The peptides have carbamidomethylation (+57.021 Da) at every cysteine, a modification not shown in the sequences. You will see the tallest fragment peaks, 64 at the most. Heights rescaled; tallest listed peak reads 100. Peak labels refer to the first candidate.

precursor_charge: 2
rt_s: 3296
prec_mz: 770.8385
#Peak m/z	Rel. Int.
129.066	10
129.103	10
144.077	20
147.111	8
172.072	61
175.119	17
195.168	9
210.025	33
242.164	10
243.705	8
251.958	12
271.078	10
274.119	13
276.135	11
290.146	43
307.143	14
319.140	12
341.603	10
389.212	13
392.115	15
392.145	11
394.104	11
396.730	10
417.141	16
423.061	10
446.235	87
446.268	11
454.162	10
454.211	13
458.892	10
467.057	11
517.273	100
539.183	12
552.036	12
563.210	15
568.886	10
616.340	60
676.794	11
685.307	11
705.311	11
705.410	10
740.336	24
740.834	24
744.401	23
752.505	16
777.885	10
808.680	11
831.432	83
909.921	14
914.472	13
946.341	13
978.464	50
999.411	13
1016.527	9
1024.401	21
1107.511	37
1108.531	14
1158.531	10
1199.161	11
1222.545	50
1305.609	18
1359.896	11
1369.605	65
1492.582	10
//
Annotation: 175.119 (y_1 +R) | 290.146 (y_2 +D) | 389.212 (y_3 +V) | 446.235 (y_4 +G) | 517.273 (y_5 +A) | 616.340 (y_6 +V) | 744.401 (y_7 +Q) | 831.432 (y_8 +S) | 978.464 (y_9 +M[Oxidation]) | 1107.511 (y_10 +E) | 1222.545 (y_11 +D) | 1369.605 (y_12 +F) | 685.307 (y_12(2+)) | 172.072 (b_1 +[Carbamyl]-Q) | 319.140 (b_2 +F) | 563.210 (b_4 +DE) | 1024.401 (b_8) | 914.472 (y_9-CH4SO) | 1305.609 (y_12-CH4SO) | 676.794 (y_12-NH3(2+)) | 417.141 (b_3-NH3) | 144.077 (a_1) | 129.066 (int. AG) | 392.115 (int. DEM[Oxidation]) | 392.145 (int. FDE) | 539.183 (int. FDEM[Oxidation])
Peptide matches:
1) [Carbamyl]-QFDEM[Oxidation]SQVAGVDR | probable
Modified residues: carbamylation on the N-terminus and oxidation on M5; Elemental formula: C62H97N19O25S; Precursor mass error: +0.0 ppm; Share of listed intensity explained: 65%; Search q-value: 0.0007; Protein: Large ribosomal subunit protein bL35 (rpmI, Q3ZXB7); Position in protein: 43-55; Measured neutral mass: 1539.662 Da

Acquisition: The sample derives from Dehalococcoides mccartyi CBDB1. Recorded for this sample: strain: CBDB1; material: cells; medium: carbonate-buffered synthetic medium with acetate, hydrogen and 1,2,3-trichlorobenzene. The peptides result from digestion with trypsin.